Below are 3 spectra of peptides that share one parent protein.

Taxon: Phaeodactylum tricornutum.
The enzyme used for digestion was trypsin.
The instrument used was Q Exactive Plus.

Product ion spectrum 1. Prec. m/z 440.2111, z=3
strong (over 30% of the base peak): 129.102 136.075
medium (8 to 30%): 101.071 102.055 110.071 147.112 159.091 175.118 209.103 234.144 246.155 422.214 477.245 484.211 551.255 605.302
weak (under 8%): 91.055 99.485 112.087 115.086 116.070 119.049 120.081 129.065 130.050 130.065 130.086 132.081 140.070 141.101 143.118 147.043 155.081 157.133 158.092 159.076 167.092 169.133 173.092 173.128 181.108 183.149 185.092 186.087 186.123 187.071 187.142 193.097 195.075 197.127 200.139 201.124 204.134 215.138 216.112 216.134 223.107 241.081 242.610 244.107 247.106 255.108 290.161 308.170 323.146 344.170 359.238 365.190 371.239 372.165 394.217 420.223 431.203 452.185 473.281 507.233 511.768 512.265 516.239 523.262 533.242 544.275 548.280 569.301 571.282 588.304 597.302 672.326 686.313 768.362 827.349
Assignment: HAVGGEYGAGWSK
How sure: near certain
Alternative assignments: -
Fragment matches:
ion	m/z
internal-GA-CO	101.07
imm(E)	102.06
imm(H)	110.07
internal-GA	129.07
y1-H2O	129.10
y1-NH3	130.09
imm(Y)	136.08
y1	147.11
internal-GE-CO	159.08
imm(W)	159.09
a2	181.11
internal-GAG	186.09
internal-GE	187.07
b2	209.10
internal-GW-CO	216.11
y2-H2O	216.13
y2	234.14
internal-GW	244.11
b3-H2O	290.16
b3	308.17
b4	365.19
internal-GAGW	372.17
a5	394.22
y3	420.22
b5	422.21
y4	477.25
a6	523.26
b6-H2O	533.24
y5	548.28
b6	551.26
y6	605.30
y7	768.36

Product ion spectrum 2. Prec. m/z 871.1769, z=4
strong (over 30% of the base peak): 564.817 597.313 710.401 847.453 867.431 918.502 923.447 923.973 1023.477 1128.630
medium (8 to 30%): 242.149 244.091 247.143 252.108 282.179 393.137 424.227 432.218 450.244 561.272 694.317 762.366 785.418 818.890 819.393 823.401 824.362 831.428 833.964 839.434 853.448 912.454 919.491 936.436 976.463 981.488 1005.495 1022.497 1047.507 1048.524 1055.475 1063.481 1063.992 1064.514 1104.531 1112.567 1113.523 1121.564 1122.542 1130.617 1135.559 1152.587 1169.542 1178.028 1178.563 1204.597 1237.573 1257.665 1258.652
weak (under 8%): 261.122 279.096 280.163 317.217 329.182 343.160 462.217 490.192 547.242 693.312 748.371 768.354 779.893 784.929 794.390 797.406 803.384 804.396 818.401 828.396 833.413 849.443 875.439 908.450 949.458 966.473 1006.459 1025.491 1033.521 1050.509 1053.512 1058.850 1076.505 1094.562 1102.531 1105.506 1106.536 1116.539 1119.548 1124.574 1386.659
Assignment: DLTDQHNVVVTYHNPYDNVEPLAHLFFQR
How sure: near certain
Alternative assignments: -
Fragment matches:
ion	m/z
internal-PLA	282.18
internal-NVE	343.16
y6²⁺	424.23
y3	450.24
b8²⁺	462.22
internal-NPYD	490.19
y9²⁺	564.82
y4	597.31
y5	710.40
b14²⁺	818.89
b14²⁺ iso1	819.39
b7	824.36
y6	847.45
b15²⁺	867.43
y7	918.50
b17²⁺	1006.46
b9	1022.50
b18²⁺	1063.48
b10-NH3	1104.53
b10	1121.56
y9	1128.63
b11-H2O	1204.60
y10	1257.67
b24²⁺	1386.66
Apparently also in the isolation window: GGYDLDVSELFDGNNK (2+, m/z 871.90): b4 393.14, y4 432.22, y6 694.32, y8 936.44, y9 1023.48, y10 1122.54, y11 1237.57

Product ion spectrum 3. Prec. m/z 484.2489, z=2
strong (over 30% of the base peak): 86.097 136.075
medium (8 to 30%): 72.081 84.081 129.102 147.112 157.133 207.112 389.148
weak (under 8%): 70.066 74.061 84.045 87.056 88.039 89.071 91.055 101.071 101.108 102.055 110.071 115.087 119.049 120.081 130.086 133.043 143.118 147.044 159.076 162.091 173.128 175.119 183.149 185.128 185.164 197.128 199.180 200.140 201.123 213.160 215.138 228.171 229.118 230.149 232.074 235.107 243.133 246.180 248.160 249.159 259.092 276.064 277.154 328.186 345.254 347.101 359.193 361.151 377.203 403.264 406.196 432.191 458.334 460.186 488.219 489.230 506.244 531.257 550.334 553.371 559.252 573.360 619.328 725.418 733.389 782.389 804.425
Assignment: YAC(cam)DLVVK
How sure: near certain
Alternative assignments: -
Fragment matches:
ion	m/z
imm(V)	72.08
imm(K-NH3)	84.08
imm(L/I)	86.10
imm(D)	88.04
imm(K)	101.11
y1-H2O	129.10
y1-NH3	130.09
imm(C(cam))	133.04
imm(Y)	136.08
y1	147.11
internal-LV-CO	185.16
internal-DL-CO	201.12
a2	207.11
internal-LV	213.16
y2-H2O	228.17
internal-DL	229.12
internal-AC(cam)	232.07
b2	235.11
y2	246.18
internal-C(cam)D	276.06
internal-DLV	328.19
internal-AC(cam)D	347.10
internal-C(cam)DL	389.15
y4	458.33
internal-AC(cam)DL	460.19
internal-C(cam)DLV	488.22
y5	573.36
y6	733.39
y7	804.43

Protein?
Isocitrate dehydrogenase [NAD(+)] 1, mitochondrial (IDH1, B7G620).

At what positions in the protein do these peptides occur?
YACDLVVK (77-84), HAVGGEYGAGWSK (188-200), DLTDQHNVVVTYHNPYDNVEPLAHLFFQR (225-253).

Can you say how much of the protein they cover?
Covered: 50 of 548 residues = 9%.